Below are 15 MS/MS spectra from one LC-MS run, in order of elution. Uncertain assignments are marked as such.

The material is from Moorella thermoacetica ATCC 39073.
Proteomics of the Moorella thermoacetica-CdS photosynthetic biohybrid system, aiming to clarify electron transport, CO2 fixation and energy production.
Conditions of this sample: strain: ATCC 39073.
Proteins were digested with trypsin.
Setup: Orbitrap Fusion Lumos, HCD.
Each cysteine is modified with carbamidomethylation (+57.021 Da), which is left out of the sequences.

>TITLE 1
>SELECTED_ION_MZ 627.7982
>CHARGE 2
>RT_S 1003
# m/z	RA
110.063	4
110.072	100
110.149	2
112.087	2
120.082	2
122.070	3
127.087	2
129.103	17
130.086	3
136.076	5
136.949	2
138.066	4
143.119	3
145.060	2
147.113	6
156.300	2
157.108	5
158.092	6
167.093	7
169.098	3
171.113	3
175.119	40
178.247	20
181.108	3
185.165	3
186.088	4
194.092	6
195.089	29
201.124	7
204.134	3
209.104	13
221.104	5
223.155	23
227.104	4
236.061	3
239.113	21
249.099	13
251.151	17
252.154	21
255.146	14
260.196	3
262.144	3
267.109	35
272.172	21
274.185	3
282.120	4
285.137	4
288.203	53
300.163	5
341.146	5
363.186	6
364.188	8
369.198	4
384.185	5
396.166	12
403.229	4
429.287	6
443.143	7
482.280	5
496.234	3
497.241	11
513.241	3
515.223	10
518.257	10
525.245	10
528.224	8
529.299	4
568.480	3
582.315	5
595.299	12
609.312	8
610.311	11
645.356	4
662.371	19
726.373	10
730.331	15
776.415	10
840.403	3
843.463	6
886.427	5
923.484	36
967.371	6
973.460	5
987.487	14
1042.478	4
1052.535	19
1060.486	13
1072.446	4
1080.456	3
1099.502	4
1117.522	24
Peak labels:
- y1, 175.119
- y3, 369.198
- y4, 482.280
- y6, 726.373
- y7, 840.403
- y8, 987.487
- b2, 267.109
- b4, 528.224
- y1-18, 157.108
- y1-17, 158.092
- y6-64, 662.371
- y7-64, 776.415
- y8-64, 923.484
- y9-64, 1052.535
- y9-17, 1099.502
- b2-18, 249.099
- b3-18, 396.166
- a2, 239.113
- parent-64^2, 595.299
- imm H, 110.072
- imm R-17, 112.087
- imm F, 120.082
Interpretation: HEFNPM(+15.99)LGHR picked at isotope +1 (99%)
PTMs: oxidation on M6; Elemental formula: C54H80N18O15S; Calculated monoisotopic mass: 1252.5771 Da; Matched intensity: 41%; Bond coverage: 6 of 9; Observed mass: 1253.582 Da (M+1 peak)

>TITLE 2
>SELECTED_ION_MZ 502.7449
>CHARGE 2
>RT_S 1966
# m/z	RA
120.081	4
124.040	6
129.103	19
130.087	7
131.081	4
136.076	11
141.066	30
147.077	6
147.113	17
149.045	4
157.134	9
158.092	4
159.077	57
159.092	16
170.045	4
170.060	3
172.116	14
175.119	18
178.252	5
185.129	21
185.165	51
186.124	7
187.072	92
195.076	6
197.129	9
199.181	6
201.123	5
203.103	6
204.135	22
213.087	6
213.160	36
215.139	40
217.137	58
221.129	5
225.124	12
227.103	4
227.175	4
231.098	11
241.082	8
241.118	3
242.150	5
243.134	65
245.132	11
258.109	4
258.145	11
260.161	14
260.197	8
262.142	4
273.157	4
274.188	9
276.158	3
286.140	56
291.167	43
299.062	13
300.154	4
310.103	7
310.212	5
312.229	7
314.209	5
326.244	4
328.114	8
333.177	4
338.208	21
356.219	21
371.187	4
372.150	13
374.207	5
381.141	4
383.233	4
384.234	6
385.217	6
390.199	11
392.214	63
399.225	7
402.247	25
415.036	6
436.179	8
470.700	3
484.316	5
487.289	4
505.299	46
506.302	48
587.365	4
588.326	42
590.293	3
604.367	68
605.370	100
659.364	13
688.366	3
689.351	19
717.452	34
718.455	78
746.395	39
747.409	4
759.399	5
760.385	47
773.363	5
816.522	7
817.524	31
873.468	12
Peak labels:
- y1, 175.119
- y2, 274.188
- y3, 402.247
- y4, 588.326
- y5, 659.364
- y6, 746.395
- y1-17, 158.092
- y3-18, 384.234
- y3-17, 385.217
- b2-18, 241.082
- b3-18, 328.114
- a2, 231.098
- imm W, 159.092
Interpretation: EESAWQVR (90%)
PTMs: none; Elemental formula: C43H65N13O15; Calculated monoisotopic mass: 1003.4723 Da; Precursor mass error: +2.9 ppm; Matched intensity: 12%; Bond coverage: 6 of 7; Observed mass: 1003.475 Da

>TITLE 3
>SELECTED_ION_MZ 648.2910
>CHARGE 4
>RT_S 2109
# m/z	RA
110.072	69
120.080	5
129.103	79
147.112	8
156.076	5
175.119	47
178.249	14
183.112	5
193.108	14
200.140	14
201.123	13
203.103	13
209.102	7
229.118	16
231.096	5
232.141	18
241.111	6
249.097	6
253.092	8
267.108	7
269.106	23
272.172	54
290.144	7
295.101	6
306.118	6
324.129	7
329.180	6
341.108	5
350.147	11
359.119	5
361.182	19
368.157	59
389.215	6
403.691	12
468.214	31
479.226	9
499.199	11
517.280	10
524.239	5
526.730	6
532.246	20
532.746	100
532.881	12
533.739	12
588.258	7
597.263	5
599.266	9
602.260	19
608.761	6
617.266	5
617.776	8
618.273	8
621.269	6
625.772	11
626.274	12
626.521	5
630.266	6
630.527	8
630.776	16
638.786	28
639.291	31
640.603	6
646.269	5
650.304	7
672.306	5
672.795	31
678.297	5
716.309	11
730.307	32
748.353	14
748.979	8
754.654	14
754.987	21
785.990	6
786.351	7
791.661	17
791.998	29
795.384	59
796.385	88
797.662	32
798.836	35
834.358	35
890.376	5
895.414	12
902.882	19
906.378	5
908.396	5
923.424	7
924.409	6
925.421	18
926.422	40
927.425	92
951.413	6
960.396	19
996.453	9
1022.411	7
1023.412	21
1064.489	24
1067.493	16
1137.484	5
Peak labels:
- y1, 175.119
- y2, 232.141
- y3, 361.182
- y7^2, 403.691
- y8^2, 468.214
- y10^2, 599.266
- y11^2, 672.795
- y12^2, 730.307
- y13^2, 798.836
- y14^2, 834.358
- y15^2, 902.882
- y15^3, 602.260
- y16^2, 960.396
- y16^3, 640.603
- y17^3, 678.297
- y18^3, 716.309
- b2, 200.140
- b3, 329.180
- b2-17, 183.112
- int(DHA), 324.129
- imm H, 110.072
- imm F, 120.080
Interpretation: AKENNIDHAHDFFDESSRDEGR picked at isotope +1 (90%); alternatively AKEN(+0.98)NIDHAHDFFDESSRDEGR (5%)
Deamidation and a 13C precursor both add about 1 Da.
PTMs: none; Elemental formula: C107H157N35O41; Calculated monoisotopic mass: 2588.1276 Da; Matched intensity: 26%; Bond coverage: 16 of 21; Observed mass: 2589.135 Da (M+1 peak)

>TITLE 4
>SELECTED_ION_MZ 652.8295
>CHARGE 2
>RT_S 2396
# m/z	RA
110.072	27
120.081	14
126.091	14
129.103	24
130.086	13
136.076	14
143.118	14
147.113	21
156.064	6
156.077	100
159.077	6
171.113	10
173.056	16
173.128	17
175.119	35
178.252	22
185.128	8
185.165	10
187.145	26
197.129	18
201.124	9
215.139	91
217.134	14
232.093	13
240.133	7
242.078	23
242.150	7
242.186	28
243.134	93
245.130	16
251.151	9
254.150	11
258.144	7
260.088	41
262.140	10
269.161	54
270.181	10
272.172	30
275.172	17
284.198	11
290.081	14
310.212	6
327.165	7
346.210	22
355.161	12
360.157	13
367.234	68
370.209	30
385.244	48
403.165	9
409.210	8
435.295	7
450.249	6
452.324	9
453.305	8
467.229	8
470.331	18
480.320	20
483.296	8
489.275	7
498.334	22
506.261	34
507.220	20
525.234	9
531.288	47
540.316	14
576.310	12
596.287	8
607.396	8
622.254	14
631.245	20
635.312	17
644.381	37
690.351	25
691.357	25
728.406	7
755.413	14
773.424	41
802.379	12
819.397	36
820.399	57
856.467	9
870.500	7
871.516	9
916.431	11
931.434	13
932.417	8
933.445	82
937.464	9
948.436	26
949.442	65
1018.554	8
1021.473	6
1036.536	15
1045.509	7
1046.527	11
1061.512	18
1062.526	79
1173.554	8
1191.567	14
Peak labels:
- y1, 175.119
- y4, 489.275
- y5, 576.310
- y6, 690.351
- y7, 819.397
- y8, 948.436
- y9, 1061.512
- b2, 243.134
- y7-17, 802.379
- y10-17, 1173.554
- b5-18, 596.287
- a2, 215.139
- y6 M+1, 691.357
- y7 M+1, 820.399
- y8 M+1, 949.442
Interpretation: LELEENSNSLR picked at isotope +1 (99%)
PTMs: none; Elemental formula: C53H90N16O22; Calculated monoisotopic mass: 1302.6416 Da; Matched intensity: 24%; Bond coverage: 7 of 10; Organism: Moorella thermoacetica; Observed mass: 1303.644 Da (M+1 peak)

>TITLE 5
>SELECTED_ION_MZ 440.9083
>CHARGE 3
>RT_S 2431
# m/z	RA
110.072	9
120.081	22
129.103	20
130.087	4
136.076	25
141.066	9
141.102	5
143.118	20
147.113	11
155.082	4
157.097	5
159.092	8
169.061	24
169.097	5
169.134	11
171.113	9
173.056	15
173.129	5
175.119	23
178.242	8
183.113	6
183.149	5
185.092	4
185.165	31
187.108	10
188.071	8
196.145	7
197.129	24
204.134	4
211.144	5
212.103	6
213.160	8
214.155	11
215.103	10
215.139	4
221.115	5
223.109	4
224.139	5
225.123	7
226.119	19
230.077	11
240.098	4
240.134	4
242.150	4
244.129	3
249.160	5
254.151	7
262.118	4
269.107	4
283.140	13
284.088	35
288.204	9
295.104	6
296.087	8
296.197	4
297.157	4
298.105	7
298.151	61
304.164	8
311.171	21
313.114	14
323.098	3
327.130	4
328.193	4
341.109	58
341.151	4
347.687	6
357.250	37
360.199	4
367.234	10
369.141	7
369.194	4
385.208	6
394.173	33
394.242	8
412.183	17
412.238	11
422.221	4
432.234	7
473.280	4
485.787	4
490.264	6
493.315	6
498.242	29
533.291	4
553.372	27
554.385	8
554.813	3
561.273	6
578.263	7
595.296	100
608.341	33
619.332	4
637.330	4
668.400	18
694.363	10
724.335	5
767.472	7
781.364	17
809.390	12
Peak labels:
- y1, 175.119
- y2, 304.164
- y3^2, 221.115
- y4, 498.242
- y5, 595.296
- y5^2, 298.151
- y6, 694.363
- y6^2, 347.687
- y7, 809.390
- b2, 242.150
- y5-17, 578.263
- b2-18, 224.139
- b2-17, 225.123
- b4-18, 394.242
- b5-18, 493.315
- b6-18, 608.341
- a2, 214.155
- int(VPG), 254.151
- int(GLVD), 385.208
- imm H, 110.072
Interpretation: QLGLVDVPGHER picked at isotope +1 (99%)
PTMs: none; Elemental formula: C57H94N18O18; Calculated monoisotopic mass: 1318.6993 Da; Matched intensity: 30%; Bond coverage: 8 of 11; Organism: Moorella thermoacetica; Observed mass: 1319.703 Da (M+1 peak)

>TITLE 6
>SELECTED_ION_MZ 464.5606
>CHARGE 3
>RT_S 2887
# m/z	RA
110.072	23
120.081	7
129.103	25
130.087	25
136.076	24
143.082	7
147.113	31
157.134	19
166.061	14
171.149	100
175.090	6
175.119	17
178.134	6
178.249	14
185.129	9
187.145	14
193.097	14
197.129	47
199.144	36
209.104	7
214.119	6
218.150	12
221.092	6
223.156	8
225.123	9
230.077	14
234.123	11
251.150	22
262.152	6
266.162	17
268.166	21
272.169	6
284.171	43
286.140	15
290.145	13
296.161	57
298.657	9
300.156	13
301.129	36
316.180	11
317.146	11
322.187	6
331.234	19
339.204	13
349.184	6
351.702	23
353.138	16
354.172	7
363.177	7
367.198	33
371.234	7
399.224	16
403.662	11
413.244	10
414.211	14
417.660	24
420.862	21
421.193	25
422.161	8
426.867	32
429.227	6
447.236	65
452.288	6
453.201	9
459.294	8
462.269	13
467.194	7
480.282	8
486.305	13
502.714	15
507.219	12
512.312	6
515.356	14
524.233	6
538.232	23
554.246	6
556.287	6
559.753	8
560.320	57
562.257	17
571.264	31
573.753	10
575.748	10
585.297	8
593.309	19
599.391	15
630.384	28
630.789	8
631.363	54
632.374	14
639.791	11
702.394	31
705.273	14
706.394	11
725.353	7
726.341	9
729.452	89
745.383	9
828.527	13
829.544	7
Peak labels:
- y1, 147.113
- y5, 459.294
- y11^2, 571.264
- y12^2, 639.791
- y12^3, 426.867
- b2, 251.150
- b3, 322.187
- b6, 705.273
- b6^2, 353.138
- b7^2, 417.660
- b8^2, 467.194
- b9^2, 502.714
- b10^2, 538.232
- b11^2, 573.753
- y1-18, 129.103
- y1-17, 130.087
- y11-18^2, 562.257
- y12-18^2, 630.789
- a2, 223.156
- imm H, 110.072
Interpretation: LHAMVDEVAAAVK + a calcium ion in place of two protons (+37.947 Da) (site open) (90%)
Observed mass: 1390.660 Da

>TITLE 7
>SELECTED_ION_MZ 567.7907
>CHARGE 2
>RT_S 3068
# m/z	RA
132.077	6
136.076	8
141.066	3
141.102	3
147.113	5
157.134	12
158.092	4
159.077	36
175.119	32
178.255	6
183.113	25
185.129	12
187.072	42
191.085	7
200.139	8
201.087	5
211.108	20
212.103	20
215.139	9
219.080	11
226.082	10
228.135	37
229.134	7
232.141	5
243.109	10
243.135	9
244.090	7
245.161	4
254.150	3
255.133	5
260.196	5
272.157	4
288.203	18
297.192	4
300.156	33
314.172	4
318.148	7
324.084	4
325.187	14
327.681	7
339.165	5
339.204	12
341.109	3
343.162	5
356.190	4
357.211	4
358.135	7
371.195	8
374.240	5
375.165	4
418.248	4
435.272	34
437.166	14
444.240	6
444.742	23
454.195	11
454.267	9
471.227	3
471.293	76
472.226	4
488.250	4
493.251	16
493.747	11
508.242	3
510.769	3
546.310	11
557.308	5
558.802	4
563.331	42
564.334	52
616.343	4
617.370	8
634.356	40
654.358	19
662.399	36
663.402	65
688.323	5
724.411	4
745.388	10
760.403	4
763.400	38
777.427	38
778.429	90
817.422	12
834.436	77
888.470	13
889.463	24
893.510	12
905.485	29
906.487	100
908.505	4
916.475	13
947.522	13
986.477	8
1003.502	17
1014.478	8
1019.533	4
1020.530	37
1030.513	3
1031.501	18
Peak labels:
- y1, 175.119
- y2, 232.141
- y5, 557.308
- y6, 654.358
- y6^2, 327.681
- y7, 817.422
- b2, 219.080
- b3, 318.148
- y1-17, 158.092
- y9-17, 1030.513
- a2, 191.085
- imm Y, 136.076
Interpretation: SMVYPPLDGR (60%)
Observed mass: 1133.567 Da

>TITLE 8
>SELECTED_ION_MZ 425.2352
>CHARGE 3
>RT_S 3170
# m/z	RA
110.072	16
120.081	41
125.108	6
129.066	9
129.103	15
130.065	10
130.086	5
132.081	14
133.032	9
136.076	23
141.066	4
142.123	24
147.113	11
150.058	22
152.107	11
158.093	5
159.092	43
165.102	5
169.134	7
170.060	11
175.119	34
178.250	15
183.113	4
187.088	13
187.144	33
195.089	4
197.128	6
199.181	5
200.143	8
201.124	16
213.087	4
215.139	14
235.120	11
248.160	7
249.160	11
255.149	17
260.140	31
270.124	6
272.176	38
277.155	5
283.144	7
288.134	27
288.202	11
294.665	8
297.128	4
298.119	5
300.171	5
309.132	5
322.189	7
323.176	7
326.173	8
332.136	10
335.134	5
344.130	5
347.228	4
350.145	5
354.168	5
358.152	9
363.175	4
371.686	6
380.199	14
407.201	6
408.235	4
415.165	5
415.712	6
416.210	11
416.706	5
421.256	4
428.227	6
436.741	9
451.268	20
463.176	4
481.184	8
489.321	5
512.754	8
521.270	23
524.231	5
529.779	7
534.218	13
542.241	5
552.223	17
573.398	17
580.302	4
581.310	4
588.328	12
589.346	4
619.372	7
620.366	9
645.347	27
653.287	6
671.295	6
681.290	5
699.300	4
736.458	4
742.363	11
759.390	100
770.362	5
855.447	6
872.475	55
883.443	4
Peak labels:
- y1, 175.119
- y2, 288.202
- y3, 451.268
- y4, 588.328
- y4^2, 294.665
- y5, 645.347
- y5^2, 323.176
- y6, 759.390
- y6^2, 380.199
- y7, 872.475
- y7^2, 436.741
- y8^2, 529.779
- y9^2, 580.302
- b2, 215.139
- y1-17, 158.093
- y6-17, 742.363
- y6-17^2, 371.686
- y7-17, 855.447
- y7-17^2, 428.227
- y8-17^2, 521.270
- b2-18, 197.128
- a2, 187.144
- int(GH), 195.089
- int(YL-28), 249.160
- int(TW-28), 260.140
- int(TW-18), 270.124
- int(WI-28), 272.176
- int(YL), 277.155
- int(TW), 288.134
- int(WI), 300.171
- int(NGH), 309.132
- int(GHY), 358.152
- imm H, 110.072
- imm Y, 136.076
- imm W, 159.092
Interpretation: LTWINGHYLR picked at isotope +1 (99%)
PTMs: none; Elemental formula: C60H89N17O14; Calculated monoisotopic mass: 1271.6775 Da; Matched intensity: 54%; Bond coverage: 9 of 9; Observed mass: 1272.684 Da (M+1 peak)

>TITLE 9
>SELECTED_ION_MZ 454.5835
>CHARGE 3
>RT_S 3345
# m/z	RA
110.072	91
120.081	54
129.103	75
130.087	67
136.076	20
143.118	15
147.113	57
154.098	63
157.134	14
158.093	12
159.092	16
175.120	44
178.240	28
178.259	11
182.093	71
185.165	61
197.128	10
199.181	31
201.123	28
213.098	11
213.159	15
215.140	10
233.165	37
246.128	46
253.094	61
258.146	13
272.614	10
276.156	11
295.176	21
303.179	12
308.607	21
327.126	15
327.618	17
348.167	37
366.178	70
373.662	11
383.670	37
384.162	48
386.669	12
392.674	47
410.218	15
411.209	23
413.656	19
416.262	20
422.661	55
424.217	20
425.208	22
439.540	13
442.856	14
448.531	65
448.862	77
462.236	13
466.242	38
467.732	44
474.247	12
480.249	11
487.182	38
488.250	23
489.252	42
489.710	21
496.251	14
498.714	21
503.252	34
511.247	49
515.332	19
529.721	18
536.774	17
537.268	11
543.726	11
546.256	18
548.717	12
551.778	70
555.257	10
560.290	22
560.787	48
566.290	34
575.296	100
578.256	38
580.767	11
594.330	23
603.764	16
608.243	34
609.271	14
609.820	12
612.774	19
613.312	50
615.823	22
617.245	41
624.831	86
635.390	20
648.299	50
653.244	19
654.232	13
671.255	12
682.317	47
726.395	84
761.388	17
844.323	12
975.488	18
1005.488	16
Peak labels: none made
Interpretation: unidentified
Observed mass: 1360.729 Da

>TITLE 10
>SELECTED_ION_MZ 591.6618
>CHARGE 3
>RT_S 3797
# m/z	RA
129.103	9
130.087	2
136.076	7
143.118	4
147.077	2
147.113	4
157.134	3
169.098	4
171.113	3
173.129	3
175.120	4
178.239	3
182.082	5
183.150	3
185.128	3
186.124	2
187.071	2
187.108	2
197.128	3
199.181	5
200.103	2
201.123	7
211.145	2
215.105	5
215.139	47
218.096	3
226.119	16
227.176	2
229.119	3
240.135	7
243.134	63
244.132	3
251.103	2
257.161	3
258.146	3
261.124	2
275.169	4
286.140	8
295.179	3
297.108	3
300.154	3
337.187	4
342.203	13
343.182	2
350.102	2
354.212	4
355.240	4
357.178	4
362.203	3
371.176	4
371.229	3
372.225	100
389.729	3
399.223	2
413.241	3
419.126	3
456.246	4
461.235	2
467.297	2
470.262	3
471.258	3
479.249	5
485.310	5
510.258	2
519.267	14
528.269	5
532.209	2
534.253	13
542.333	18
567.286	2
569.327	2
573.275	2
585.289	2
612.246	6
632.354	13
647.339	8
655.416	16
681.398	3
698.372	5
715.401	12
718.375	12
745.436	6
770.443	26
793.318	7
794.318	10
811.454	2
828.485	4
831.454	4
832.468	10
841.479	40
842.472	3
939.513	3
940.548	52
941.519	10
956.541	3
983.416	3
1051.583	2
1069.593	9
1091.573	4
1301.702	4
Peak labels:
- y1, 147.113
- y3, 362.203
- y5, 534.253
- y6, 647.339
- y7, 718.375
- y8, 831.454
- y10, 1091.573
- y12, 1301.702
- y13^2, 715.401
- b2, 215.105
- b3, 286.140
- b5, 471.258
- b7, 681.398
- b8^2, 389.729
- b9, 941.519
- y1-18, 129.103
- y1-17, 130.087
- y2-17, 244.132
- y15-18^2, 770.443
- a2, 187.108
- a3, 258.146
- imm Y, 136.076
Interpretation: VDAGKPLPYLALGDTNK picked at isotope +1 (99%)
PTMs: none; Elemental formula: C80H130N20O25; Calculated monoisotopic mass: 1770.9516 Da; Matched intensity: 19%; Bond coverage: 12 of 16; Observed mass: 1771.964 Da (M+1 peak)

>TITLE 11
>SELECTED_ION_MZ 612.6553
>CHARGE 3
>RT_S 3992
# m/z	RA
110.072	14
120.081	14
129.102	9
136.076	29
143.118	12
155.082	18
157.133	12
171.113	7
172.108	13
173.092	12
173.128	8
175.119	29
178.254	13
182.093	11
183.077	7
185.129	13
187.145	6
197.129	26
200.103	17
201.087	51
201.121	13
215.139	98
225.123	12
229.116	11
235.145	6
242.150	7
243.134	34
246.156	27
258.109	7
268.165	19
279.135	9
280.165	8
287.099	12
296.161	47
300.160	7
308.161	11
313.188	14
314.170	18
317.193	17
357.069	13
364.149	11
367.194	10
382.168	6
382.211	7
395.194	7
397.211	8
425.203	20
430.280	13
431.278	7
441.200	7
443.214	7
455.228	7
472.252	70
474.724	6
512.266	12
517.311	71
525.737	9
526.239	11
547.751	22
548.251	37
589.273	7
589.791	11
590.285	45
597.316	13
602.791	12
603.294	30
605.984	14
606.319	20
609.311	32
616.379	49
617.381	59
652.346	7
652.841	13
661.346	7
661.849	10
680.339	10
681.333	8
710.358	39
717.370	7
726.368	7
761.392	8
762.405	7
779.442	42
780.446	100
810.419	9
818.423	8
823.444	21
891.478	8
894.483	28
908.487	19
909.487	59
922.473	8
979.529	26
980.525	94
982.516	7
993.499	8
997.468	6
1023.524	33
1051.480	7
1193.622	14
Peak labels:
- y1, 175.119
- y2, 246.156
- y4, 472.252
- y5, 609.311
- y6, 710.358
- y7, 823.444
- y8, 894.483
- y9, 1023.524
- y9^2, 512.266
- y11, 1193.622
- y11^2, 597.316
- y12^2, 661.346
- y14^2, 761.392
- b2, 200.103
- b3, 313.188
- y4-17, 455.228
- y12-18^2, 652.346
- y12-17^2, 652.841
- b2-18, 182.093
- b2-17, 183.077
- b3-17, 296.161
- b4-17, 367.194
- b7-18, 680.339
- b9-18, 922.473
- b10-18, 993.499
- a2, 172.108
- parent-18^3, 605.984
- int(LAE), 314.170
- imm H, 110.072
- parent-18^3 M+1, 606.319
- y12^2 M+1, 661.849
Interpretation: QALAEQGIEALTHPEAR picked at isotope +2 (99%)
PTMs: none; Elemental formula: C78H128N24O27; Calculated monoisotopic mass: 1832.9381 Da; Matched intensity: 29%; Bond coverage: 12 of 16; Observed mass: 1834.944 Da (M+2 peak)

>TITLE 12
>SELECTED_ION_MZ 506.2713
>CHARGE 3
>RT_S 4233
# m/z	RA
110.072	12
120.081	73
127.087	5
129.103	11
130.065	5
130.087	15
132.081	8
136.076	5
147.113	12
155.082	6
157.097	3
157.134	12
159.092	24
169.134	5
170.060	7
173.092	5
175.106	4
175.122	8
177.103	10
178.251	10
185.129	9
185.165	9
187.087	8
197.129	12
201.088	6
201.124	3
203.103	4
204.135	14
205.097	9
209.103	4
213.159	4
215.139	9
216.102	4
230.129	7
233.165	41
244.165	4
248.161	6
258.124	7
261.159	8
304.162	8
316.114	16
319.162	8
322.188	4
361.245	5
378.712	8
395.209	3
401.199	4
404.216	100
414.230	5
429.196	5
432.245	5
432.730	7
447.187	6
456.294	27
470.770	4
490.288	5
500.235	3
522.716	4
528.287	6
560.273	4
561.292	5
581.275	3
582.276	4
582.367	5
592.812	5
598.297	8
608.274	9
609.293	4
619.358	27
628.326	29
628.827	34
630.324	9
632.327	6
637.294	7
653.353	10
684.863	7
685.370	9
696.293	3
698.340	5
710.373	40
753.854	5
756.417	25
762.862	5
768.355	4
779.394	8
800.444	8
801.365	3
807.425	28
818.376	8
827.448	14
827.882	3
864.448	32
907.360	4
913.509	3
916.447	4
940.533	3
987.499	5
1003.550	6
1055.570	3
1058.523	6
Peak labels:
- y1, 175.122
- y4, 456.294
- y5, 619.358
- y6, 756.417
- y6^2, 378.712
- y7, 827.448
- y7^2, 414.230
- y8, 940.533
- y8^2, 470.770
- y9, 1055.570
- y9^2, 528.287
- y10^2, 592.812
- y11^2, 628.326
- y12^2, 684.863
- b2, 261.159
- a2, 233.165
- int(AED), 316.114
- int(LAH), 322.188
- int(LAED), 429.196
- imm H, 110.072
- imm F, 120.081
- imm Y, 136.076
- y11^2 M+1, 628.827
- y12^2 M+1, 685.370
Interpretation: FLAEDLAHYPAIR picked at isotope +1 (99%)
PTMs: none; Elemental formula: C71H106N18O19; Calculated monoisotopic mass: 1514.7882 Da; Matched intensity: 36%; Bond coverage: 10 of 12; Organism: Moorella thermoacetica; Observed mass: 1515.792 Da (M+1 peak)

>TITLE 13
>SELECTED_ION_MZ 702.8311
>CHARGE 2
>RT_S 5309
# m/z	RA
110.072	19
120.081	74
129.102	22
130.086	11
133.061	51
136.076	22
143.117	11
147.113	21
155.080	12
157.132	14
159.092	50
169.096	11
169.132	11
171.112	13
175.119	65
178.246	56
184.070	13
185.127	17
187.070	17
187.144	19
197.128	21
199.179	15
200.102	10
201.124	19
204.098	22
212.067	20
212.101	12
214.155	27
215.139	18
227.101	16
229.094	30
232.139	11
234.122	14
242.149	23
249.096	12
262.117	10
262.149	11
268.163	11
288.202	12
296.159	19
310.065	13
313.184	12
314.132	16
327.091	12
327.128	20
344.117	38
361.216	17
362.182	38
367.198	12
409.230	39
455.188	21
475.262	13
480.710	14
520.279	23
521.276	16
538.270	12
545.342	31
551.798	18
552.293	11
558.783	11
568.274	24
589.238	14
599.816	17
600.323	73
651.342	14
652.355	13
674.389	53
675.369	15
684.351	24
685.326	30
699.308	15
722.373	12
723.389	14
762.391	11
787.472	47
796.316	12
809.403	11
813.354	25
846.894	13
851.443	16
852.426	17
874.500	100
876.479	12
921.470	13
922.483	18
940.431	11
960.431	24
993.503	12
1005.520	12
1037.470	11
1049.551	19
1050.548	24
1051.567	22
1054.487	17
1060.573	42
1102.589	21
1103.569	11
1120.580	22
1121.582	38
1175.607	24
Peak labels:
- y1, 133.061
- y2, 204.098
- b3, 242.149
- b6, 568.274
- b8, 809.403
- b10, 1054.487
- y2-17, 187.070
- b10-17, 1037.470
- a3, 214.155
- imm F, 120.081
Interpretation: AGIPNDQLMNFAN (75%)
Observed mass: 1403.648 Da

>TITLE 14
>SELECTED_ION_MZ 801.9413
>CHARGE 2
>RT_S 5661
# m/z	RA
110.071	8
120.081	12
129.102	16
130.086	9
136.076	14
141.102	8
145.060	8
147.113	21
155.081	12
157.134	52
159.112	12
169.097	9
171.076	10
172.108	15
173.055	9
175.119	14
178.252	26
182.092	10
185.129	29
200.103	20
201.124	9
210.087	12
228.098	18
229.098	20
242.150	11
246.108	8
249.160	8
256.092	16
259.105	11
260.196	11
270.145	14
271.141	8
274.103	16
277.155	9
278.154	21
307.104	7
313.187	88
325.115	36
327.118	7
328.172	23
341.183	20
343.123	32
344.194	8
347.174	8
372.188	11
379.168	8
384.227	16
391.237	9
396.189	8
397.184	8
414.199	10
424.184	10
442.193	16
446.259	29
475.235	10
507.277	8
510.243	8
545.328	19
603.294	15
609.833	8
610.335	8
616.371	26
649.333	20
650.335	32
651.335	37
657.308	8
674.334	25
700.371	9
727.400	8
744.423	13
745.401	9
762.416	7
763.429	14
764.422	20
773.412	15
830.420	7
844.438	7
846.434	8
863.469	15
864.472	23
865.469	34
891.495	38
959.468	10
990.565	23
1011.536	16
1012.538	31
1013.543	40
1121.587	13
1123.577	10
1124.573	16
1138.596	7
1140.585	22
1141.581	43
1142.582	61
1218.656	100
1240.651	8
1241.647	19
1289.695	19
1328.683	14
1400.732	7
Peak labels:
- y1, 147.113
- y2, 260.196
- y4, 446.259
- y5, 545.328
- y6, 616.371
- y7, 744.423
- y8, 891.495
- y9, 990.565
- y11, 1218.656
- y11^2, 609.833
- y12, 1289.695
- b2, 185.129
- b3, 313.187
- b4, 384.227
- y1-18, 129.102
- y1-17, 130.086
- y7-17, 727.400
- y13-17, 1400.732
- y13-18^2, 700.371
- b11-18, 1138.596
- a2, 157.134
- int(FQA), 347.174
- int(PMVF), 475.235
- int(PMVFQ), 603.294
- int(PMVFQA), 674.334
- imm F, 120.081
- y11^2 M+1, 610.335
Interpretation: AIQAPMVFQAVGELK picked at isotope +1 (99%)
PTMs: none; Elemental formula: C73H120N18O20S; Calculated monoisotopic mass: 1600.8647 Da; Matched intensity: 35%; Bond coverage: 11 of 14; Observed mass: 1601.868 Da (M+1 peak)

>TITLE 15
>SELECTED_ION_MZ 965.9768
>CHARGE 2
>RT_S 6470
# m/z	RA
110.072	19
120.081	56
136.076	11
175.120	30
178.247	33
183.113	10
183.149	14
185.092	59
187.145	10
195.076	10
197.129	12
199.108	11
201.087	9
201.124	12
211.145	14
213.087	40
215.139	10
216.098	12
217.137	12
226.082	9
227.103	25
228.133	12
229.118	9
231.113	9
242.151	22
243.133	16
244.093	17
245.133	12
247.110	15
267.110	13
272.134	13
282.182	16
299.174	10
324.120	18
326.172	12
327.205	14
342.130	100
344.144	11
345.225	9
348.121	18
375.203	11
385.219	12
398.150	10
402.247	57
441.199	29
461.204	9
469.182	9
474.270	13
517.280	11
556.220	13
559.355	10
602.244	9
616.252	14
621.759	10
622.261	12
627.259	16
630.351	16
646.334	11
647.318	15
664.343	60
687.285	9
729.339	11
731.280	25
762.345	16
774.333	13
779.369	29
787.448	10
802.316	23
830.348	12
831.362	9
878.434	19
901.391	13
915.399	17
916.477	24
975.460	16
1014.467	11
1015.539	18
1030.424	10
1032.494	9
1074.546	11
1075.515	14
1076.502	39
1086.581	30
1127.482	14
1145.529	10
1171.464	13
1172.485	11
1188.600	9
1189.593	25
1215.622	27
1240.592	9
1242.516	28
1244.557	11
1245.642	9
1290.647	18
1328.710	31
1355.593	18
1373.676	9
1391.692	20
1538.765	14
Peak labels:
- y1, 175.120
- y3, 345.225
- y4, 474.270
- y8, 916.477
- y9, 1015.539
- y10, 1086.581
- y11, 1215.622
- y12, 1328.710
- b2, 244.093
- b6, 602.244
- b9, 915.399
- b10, 1014.467
- b2-18, 226.082
- a2, 216.098
Interpretation: NESDGVLEAVEEALEIGR picked at isotope +1 (90%)
PTMs: none; Elemental formula: C80H132N22O33; Calculated monoisotopic mass: 1928.9327 Da; Matched intensity: 14%; Bond coverage: 9 of 17; Observed mass: 1929.939 Da (M+1 peak)